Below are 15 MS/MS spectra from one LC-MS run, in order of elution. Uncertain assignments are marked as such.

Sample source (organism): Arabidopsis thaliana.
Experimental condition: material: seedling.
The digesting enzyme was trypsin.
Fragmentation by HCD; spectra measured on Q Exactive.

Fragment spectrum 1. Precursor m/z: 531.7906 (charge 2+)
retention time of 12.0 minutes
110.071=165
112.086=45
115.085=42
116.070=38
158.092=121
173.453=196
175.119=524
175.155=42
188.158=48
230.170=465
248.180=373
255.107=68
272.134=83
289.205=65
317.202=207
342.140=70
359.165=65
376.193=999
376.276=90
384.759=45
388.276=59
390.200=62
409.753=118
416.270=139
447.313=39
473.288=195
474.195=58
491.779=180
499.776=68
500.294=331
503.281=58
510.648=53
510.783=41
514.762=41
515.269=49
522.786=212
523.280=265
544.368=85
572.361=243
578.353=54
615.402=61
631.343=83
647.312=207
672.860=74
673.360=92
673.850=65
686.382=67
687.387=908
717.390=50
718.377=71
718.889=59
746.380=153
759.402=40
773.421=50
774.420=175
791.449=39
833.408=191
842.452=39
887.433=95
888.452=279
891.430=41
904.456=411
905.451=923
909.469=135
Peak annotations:
ion	m/z
y1	175.119
y3	376.193
y6	647.312
y7	746.380
b1	317.202
b2	416.270
b3	473.288
b4	572.361
b5	687.387
b6	774.420
b7	888.452
y1-NH3	158.092
y2-NH3	272.134
y3-NH3	359.165
y4-NH3	474.195
a1	289.205
a2	388.276
a4	544.368
prec-H2O^2	522.786
prec-NH3^2	523.280
R-NH3 immonium	112.086
intact tag	230.170
Best hit: [TMT6plex]-SVGVDSNR
Est. probability: 99%
Observed mass: 1061.567 Da; Residues whose order the peaks leave open: none

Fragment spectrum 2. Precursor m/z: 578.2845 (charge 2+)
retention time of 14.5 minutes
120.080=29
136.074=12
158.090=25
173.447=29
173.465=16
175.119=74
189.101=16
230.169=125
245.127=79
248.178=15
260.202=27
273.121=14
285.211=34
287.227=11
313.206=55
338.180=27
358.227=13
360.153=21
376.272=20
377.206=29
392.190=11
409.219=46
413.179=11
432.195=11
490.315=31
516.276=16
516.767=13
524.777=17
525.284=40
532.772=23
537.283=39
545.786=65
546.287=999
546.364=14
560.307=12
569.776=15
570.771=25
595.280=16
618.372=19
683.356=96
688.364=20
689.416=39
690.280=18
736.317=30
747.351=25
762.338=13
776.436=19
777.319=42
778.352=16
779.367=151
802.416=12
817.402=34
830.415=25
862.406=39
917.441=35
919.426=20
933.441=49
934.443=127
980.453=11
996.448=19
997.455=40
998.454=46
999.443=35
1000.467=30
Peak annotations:
ion	m/z
y1	175.119
y3	409.219
y5	595.280
y7	779.367
b1	377.206
b5	747.351
y1-NH3	158.090
y2-NH3	245.127
y3-NH3	392.190
y7-NH3	762.338
b5-CH4SO	683.356
prec-CH4SO^2	546.287
prec-NH3^2	569.776
F immonium	120.080
intact tag	230.169
Best hit: [TMT6plex]-M[Oxidation]PSGEFSR
Est. probability: 95%
Organism: Arabidopsis thaliana; Observed mass: 1154.554 Da; Residues whose order the peaks leave open: P2-S3, G4-E5, F6-S7

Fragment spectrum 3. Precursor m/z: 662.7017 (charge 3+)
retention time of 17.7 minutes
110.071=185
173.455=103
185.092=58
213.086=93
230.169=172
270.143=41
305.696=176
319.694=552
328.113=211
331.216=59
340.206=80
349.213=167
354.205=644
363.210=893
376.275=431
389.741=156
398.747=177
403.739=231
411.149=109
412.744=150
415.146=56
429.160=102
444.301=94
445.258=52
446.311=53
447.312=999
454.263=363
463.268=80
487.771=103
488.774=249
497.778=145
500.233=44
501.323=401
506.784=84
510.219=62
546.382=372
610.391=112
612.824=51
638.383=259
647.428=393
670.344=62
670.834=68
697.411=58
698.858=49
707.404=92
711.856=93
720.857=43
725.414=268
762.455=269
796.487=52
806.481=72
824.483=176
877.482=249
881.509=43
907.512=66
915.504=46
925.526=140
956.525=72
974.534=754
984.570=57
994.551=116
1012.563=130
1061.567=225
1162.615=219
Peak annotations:
ion	m/z
y1	376.275
y2	447.312
y3	546.382
y4	647.428
y5	762.455
y6	877.482
y7	974.534
y7^2	487.771
y8	1061.567
y9	1162.615
b1	331.216
b2	444.301
b3	501.323
b4	638.383
b4^2	319.694
b5	725.414
b5^2	363.210
b6	824.483
b6^2	412.744
b7	925.526
b7^2	463.268
b8	1012.563
b8^2	506.784
b10^2	612.824
b12^2	720.857
y7-H2O	956.525
b5-H2O	707.404
b5-H2O^2	354.205
b6-H2O^2	403.739
b7-H2O	907.512
b7-H2O^2	454.263
b8-H2O	994.551
b8-H2O^2	497.778
b12-H2O^2	711.856
a4	610.391
a6	796.487
a8	984.570
int(SP)	185.092
int(PD)	213.086
int(PDD)	328.113
int(SPDD)	415.146
int(PDDT)	429.160
H immonium	110.071
intact tag	230.169
Best hit: [TMT6plex]-TIGHSVTSPDDTVAK[TMT6plex]
Est. probability: 99%
Observed mass: 1985.083 Da; Residues whose order the peaks leave open: none

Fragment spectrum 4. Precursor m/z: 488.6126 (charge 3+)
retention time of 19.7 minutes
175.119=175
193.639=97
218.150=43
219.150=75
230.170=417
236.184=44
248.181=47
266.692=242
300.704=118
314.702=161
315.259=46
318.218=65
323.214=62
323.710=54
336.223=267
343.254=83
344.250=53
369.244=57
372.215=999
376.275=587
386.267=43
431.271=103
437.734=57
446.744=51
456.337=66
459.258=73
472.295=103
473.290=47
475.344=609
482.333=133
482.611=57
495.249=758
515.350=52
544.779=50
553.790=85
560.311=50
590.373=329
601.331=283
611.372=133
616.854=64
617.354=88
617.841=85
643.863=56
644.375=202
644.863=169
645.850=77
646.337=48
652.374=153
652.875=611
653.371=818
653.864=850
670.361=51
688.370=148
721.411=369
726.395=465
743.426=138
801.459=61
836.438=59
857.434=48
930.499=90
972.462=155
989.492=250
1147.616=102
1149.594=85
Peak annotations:
ion	m/z
y1	376.275
y2	475.344
y3	590.373
y4	721.411
y5	836.438
b1	386.267
b1^2	193.639
b3^2	314.702
b4	743.426
b4^2	372.215
b5^2	437.734
b6	989.492
b6^2	495.249
b7^2	544.779
b2-NH3	482.333
b3-NH3	611.372
b4-NH3	726.395
b5-NH3	857.434
b6-NH3	972.462
prec-H2O^3	482.611
intact tag	230.170
Best hit: [TMT6plex]-RLEDMDVK[TMT6plex]
Est. probability: 99%
Observed mass: 1462.816 Da; Residues whose order the peaks leave open: L2-E3

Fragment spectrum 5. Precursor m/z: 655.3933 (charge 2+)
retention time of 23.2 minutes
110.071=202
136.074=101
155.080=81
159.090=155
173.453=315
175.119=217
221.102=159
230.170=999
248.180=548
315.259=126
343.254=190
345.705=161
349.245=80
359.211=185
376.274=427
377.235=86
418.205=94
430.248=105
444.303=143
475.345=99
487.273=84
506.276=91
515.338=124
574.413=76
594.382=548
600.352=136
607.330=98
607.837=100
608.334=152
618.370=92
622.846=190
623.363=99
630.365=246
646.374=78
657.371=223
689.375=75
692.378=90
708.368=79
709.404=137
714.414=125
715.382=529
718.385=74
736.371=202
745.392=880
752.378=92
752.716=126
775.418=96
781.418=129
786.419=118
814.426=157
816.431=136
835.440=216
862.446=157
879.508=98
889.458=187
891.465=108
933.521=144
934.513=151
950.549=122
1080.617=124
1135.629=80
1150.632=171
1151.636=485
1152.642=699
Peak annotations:
ion	m/z
y1	376.274
y2	475.345
y3	574.413
b1	377.235
b2	506.276
b3	607.330
b4	736.371
b5	835.440
b6	934.513
a1	349.245
intact tag	230.170
Best hit: [TMT6plex]-FETEVVK[TMT6plex]
Est. probability: 90%
Observed mass: 1308.772 Da; Residues whose order the peaks leave open: none

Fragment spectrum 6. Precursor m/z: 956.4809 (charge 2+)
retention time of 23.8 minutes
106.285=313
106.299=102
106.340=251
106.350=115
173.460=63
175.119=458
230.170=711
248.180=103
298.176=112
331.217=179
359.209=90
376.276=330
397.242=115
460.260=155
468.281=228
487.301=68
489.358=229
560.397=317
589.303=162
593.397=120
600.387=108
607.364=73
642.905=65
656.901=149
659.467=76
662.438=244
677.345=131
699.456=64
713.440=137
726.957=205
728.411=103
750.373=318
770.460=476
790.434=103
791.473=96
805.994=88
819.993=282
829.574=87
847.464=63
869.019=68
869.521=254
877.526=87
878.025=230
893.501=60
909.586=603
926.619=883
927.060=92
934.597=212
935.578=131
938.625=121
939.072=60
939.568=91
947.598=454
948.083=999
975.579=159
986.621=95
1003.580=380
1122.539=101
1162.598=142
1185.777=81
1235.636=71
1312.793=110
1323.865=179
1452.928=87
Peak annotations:
ion	m/z
y1	175.119
y7	750.373
y11	1122.539
y12	1235.636
b1	359.209
b4	677.345
b5	790.434
b6	847.464
b9	1162.598
a1	331.217
intact tag	230.170
Best hit: [TMT6plex]-ENGFIGSIDQGTTSTR
Est. probability: 90%
Observed mass: 1910.947 Da; Residues whose order the peaks leave open: N2-F4, S7-D9, Q10-T15
Probably mixed in: [TMT6plex]-TEEGK[TMT6plex]PLVLNVVR, charge 2, m/z 956.58; its peaks: b2 460.260, y4 487.301, b3 589.303, y5 600.387, y6 699.456, y8 909.586, b5 1003.580, b8 1312.793, y10 1323.865

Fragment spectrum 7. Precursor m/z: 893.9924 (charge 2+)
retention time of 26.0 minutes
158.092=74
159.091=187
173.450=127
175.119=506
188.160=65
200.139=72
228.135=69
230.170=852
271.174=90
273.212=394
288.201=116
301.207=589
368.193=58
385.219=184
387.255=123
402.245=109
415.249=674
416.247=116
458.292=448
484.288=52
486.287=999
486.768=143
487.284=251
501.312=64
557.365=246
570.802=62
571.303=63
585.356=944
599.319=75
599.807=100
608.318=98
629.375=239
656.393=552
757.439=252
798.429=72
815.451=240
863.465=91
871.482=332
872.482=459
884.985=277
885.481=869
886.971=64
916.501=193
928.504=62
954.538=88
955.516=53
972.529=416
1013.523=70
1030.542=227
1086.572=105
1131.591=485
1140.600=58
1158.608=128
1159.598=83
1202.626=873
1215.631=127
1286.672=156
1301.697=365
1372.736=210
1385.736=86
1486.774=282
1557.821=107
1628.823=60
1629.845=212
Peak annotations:
ion	m/z
y1	175.119
y2	288.201
y3	402.245
y4	501.312
y6	629.375
y7	815.451
y8	916.501
y9	1030.542
y10	1131.591
y11	1202.626
y12	1301.697
y13	1372.736
y14	1486.774
b1	301.207
b2	415.249
b3	486.287
b4	585.356
b5	656.393
b6	757.439
b7	871.482
b8	972.529
b9	1158.608
b10	1215.631
b11	1286.672
b12	1385.736
y1-NH3	158.092
y2-NH3	271.174
y3-NH3	385.219
y4-NH3	484.288
y7-NH3	798.429
y9-NH3	1013.523
b9-H2O	1140.600
a1	273.212
a2	387.255
a3	458.292
prec-H2O^2	884.985
prec-NH3^2	885.481
int(NL-CO)	200.139
int(NL)	228.135
W immonium	159.091
intact tag	230.170
Best hit: [TMT6plex]-ANAVATNTWGAVNLR
Est. probability: 99%
Observed mass: 1785.970 Da; Residues whose order the peaks leave open: none

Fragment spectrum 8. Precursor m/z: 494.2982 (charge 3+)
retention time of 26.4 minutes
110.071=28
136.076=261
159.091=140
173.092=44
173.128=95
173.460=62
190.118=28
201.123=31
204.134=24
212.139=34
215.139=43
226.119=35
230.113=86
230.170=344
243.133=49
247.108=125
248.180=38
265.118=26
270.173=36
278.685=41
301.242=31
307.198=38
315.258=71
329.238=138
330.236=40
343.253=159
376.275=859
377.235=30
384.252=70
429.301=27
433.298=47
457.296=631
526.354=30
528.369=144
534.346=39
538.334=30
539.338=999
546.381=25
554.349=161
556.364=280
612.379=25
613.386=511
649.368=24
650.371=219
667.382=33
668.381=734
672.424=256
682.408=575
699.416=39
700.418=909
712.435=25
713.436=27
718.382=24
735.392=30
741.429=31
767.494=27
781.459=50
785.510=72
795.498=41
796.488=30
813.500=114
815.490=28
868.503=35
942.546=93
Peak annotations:
ion	m/z
y1	376.275
y2	539.338
y2^2	270.173
y3	668.381
y4	781.459
y5	868.503
b1	343.253
b2	457.296
b3	556.364
b4	613.386
b5	700.418
b6	813.500
b7	942.546
y3-H2O	650.371
b5-H2O	682.408
b6-H2O	795.498
a1	315.258
a2	429.301
a3	528.369
a5	672.424
a6	785.510
int(SI-CO)	173.128
int(SI)	201.123
int(IE-CO)	215.139
int(IE)	243.133
Y immonium	136.076
intact tag	230.170
Best hit: [TMT6plex]-INVGSIEYK[TMT6plex]
Est. probability: 99%
Observed mass: 1479.873 Da; Residues whose order the peaks leave open: none

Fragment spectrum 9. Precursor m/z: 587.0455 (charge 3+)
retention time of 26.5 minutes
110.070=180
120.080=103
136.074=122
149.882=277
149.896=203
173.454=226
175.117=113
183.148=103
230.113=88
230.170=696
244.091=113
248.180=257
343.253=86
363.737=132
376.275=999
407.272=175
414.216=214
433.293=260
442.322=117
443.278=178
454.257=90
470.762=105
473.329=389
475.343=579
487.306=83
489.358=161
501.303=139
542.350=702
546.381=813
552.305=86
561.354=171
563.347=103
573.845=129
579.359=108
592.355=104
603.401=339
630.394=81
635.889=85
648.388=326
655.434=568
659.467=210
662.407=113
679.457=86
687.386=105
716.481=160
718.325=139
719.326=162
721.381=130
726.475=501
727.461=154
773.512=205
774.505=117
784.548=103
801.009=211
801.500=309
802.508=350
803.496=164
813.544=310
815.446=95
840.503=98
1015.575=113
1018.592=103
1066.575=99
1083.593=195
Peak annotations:
ion	m/z
y1	376.275
y2	489.358
y4	659.467
y8^2	679.457
b5^2	501.303
b8^2	635.889
intact tag	230.170
Best hit: [TMT6plex]-GDK[TMT6plex]ELVGILK[TMT6plex]
Est. probability: 80%
Alternative assignments: [TMT6plex]-LVDGK[TMT6plex]EIAVK[TMT6plex] - 5%
Observed mass: 1758.115 Da

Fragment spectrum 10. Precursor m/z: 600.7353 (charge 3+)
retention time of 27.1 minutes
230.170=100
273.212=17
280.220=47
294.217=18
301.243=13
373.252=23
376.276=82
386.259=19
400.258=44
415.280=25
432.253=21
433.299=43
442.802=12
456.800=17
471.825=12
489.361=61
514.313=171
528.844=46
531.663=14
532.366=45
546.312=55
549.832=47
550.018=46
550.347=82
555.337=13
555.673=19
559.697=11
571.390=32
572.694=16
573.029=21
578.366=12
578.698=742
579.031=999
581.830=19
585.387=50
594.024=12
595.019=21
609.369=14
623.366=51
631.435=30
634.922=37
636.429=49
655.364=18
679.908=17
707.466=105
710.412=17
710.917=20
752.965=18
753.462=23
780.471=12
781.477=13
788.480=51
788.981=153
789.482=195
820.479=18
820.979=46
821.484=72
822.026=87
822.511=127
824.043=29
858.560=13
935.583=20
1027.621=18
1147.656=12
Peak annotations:
ion	m/z
y1	376.276
y2	433.299
y3	532.366
y4	631.435
y7	858.560
b3^2	415.280
b4^2	471.825
b6^2	528.844
b7^2	585.387
b8^2	634.922
intact tag	230.170
Best hit: [TMT6plex]-IK[TMT6plex]ELGGIVVGK[TMT6plex]
Est. probability: 90%
Organism: Arabidopsis thaliana; Observed mass: 1799.184 Da; Residues whose order the peaks leave open: I1-E3

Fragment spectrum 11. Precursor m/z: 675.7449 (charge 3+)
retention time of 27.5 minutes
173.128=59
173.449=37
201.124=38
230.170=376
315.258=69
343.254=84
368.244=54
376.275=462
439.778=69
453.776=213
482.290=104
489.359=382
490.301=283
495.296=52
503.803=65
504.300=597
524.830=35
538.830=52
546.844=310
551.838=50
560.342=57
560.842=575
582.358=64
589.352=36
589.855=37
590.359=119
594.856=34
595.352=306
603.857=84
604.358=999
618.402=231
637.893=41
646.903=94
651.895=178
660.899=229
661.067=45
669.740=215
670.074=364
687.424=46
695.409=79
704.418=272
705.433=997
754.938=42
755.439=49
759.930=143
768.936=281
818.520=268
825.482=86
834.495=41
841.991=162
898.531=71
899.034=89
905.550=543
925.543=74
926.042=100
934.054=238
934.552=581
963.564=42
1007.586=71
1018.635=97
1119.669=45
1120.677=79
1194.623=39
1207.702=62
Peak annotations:
ion	m/z
y1	376.275
y2	489.359
y4	705.433
y5	818.520
y6	905.550
y7	1018.635
b4^2	439.778
b5	1007.586
b5^2	504.300
b6	1120.677
b6^2	560.842
b7	1207.702
b7^2	604.358
b8^2	660.899
b10^2	768.936
b11^2	825.482
y4-H2O	687.424
b5-H2O^2	495.296
b6-H2O^2	551.838
b7-H2O^2	595.352
b8-H2O^2	651.895
b10-H2O^2	759.930
prec-H2O^3	669.740
prec-NH3^3	670.074
int(IS-CO)	173.128
int(IS)	201.124
intact tag	230.170
Best hit: [TMT6plex]-FK[TMT6plex]SGEISIESIK[TMT6plex]
Est. probability: 70%
Alternative assignments: [TMT6plex]-FK[TMT6plex]SGEISEISIK[TMT6plex] - 5%
Observed mass: 2024.213 Da

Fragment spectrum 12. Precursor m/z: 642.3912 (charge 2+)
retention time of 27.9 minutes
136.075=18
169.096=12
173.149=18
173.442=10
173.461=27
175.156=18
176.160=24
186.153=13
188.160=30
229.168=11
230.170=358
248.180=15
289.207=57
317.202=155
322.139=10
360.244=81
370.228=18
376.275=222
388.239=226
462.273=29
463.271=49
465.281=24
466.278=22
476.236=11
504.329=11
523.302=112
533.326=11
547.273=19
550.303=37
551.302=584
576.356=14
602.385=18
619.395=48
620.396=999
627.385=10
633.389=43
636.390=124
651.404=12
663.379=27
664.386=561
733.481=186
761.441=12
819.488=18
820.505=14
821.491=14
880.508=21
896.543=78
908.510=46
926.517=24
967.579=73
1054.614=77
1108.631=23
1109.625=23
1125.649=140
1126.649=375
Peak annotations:
ion	m/z
y1	376.275
y3	620.396
y4	733.481
y5	896.543
y6	967.579
b1	317.202
b2	388.239
b3	551.302
b4	664.386
b5	761.441
b6	908.510
y3-H2O	602.385
b2-H2O	370.228
a1	289.207
a2	360.244
a3	523.302
a4	636.390
a6	880.508
prec-H2O^2	633.389
Y immonium	136.075
intact tag	230.170
Best hit: [TMT6plex]-SAYLPFK[TMT6plex]
Est. probability: 99%
Observed mass: 1282.768 Da; Residues whose order the peaks leave open: none

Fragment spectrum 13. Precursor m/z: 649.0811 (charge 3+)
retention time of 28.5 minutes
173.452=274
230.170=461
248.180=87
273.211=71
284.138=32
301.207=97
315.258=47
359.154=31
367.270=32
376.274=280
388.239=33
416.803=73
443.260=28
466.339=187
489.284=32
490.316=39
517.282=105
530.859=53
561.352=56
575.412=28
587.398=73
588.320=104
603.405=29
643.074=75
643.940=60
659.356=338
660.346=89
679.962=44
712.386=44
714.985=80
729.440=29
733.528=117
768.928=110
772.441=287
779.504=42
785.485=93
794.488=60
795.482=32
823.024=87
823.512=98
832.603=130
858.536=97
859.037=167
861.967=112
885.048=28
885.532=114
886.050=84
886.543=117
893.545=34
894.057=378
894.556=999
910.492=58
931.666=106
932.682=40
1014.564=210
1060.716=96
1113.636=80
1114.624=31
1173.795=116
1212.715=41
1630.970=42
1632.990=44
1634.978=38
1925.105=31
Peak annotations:
ion	m/z
y1	376.274
y2	733.528
y2^2	367.270
y3	832.603
y3^2	416.803
y4	931.666
y4^2	466.339
y5	1060.716
y5^2	530.859
y6	1173.795
y6^2	587.398
y7^2	643.940
y9^2	714.985
y10^2	779.504
y11^2	823.024
b1	301.207
b2	388.239
b3	517.282
b4	588.320
b5	659.356
b6	772.441
b7	885.532
b8	1014.564
b9	1113.636
b10	1212.715
b11^2	785.485
a1	273.211
a3	489.284
prec-H2O^3	643.074
int(SEAA)	359.154
intact tag	230.170
b7 isotope	886.543
Best hit: [TMT6plex]-ASEAAILEVVK[TMT6plex]K[TMT6plex]
Est. probability: 99%
Observed mass: 1944.221 Da; Residues whose order the peaks leave open: none

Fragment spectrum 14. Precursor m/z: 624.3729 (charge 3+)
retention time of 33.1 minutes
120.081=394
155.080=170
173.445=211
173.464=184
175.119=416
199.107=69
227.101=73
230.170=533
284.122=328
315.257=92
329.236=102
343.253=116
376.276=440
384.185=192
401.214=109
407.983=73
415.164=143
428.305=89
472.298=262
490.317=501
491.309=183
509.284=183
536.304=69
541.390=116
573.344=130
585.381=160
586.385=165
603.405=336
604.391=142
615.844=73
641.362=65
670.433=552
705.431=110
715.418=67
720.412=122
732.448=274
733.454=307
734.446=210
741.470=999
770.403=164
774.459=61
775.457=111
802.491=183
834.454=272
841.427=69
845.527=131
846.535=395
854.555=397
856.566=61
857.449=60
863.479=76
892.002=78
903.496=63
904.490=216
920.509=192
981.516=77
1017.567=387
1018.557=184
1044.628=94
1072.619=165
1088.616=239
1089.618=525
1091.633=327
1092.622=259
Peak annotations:
ion	m/z
y1	376.276
y2	490.317
y3	603.405
y4	734.446
y5	863.479
y6	920.509
y7	1017.567
y7^2	509.284
b1	329.236
b2	428.305
b3	541.390
b4	670.433
b5	741.470
b6	854.555
y3-NH3	586.385
y6-NH3	903.496
int(PGE)	284.122
int(PGEM)	415.164
intact tag	230.170
Best hit: [TMT6plex]-VVLEAIPGEMLNK[TMT6plex]
Est. probability: 99%
Observed mass: 1870.097 Da; Residues whose order the peaks leave open: none

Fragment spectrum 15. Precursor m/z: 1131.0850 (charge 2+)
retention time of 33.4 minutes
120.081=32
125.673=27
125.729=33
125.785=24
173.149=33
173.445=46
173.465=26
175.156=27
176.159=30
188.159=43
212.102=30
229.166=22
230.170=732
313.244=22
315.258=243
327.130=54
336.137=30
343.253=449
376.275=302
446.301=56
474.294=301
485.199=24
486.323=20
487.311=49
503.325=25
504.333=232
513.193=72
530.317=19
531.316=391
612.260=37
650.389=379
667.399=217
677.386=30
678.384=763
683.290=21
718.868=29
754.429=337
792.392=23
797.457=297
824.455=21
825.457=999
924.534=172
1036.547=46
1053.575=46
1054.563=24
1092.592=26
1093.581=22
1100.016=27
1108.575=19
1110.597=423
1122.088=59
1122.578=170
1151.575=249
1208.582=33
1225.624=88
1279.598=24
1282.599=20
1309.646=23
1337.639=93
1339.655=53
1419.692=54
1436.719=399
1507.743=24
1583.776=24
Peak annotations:
ion	m/z
y1	376.275
y2	504.333
y3	667.399
y4	754.429
y6	924.534
y7	1053.575
y8	1110.597
y9	1225.624
y10	1339.655
y11^2	718.868
y12	1583.776
y12^2	792.392
b1	343.253
b2	474.294
b3	531.316
b4	678.384
b5	825.457
b7	1036.547
b8	1151.575
b10	1337.639
b12	1507.743
y2-H2O	486.323
y2-NH3	487.311
y8-H2O	1092.592
y8-NH3	1093.581
b11-NH3	1419.692
a1	315.258
a2	446.301
a3	503.325
a4	650.389
a5	797.457
a10	1309.646
prec-H2O^2	1122.088
prec-NH3^2	1122.578
int(PN)	212.102
int(PND)	327.130
int(MGF)	336.137
int(PNDGE)	513.193
int(PNDGEV)	612.260
F immonium	120.081
intact tag	230.170
Best hit: [TMT6plex]-LMGFFPNDGEVASYQK[TMT6plex]
Est. probability: 99%
Observed mass: 2260.155 Da; Residues whose order the peaks leave open: V11-A12